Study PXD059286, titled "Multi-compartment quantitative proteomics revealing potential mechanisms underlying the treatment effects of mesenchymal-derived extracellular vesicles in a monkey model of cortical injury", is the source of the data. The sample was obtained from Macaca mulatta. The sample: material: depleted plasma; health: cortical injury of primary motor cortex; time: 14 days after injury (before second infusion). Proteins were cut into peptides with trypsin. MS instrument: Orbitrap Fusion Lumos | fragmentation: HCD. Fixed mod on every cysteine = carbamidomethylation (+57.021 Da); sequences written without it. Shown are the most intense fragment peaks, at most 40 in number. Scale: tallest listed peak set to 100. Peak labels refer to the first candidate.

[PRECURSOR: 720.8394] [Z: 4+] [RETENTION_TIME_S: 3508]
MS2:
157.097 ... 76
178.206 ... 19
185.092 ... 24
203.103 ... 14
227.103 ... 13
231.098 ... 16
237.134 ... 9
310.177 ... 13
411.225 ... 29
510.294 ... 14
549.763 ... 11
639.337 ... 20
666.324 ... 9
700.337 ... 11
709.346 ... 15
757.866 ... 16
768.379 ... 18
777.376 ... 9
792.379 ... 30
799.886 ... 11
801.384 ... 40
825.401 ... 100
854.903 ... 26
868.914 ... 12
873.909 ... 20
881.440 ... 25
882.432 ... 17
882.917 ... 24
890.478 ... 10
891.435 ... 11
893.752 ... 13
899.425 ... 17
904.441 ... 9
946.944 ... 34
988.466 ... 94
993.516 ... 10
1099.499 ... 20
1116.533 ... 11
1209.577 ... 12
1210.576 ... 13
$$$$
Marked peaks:
- y2, 310.177
- y3, 411.225
- y4, 510.294
- y5, 639.337
- y6, 768.379
- y7, 825.401
- y8, 988.466
- y9, 1116.533
- y24^3, 899.425
- b2, 185.092
- b15^2, 757.866
- b16^2, 801.384
- b17^2, 882.917
- b18^2, 946.944
- y9-NH3, 1099.499
- y9-H2O^2, 549.763
- b16-H2O^2, 792.379
- b17-H2O^2, 873.909
- a2, 157.097
- int PE, 227.103
Best match: SPPEISHGVVAHTSDSYQYGEEVTYK
Chance of being right: 90%
Mods: none | Elemental formula: C127H186N32O45 | Precursor mass error: +1.2 ppm | Share of listed intensity explained: 70% | Cleavages seen: 11 of 25 | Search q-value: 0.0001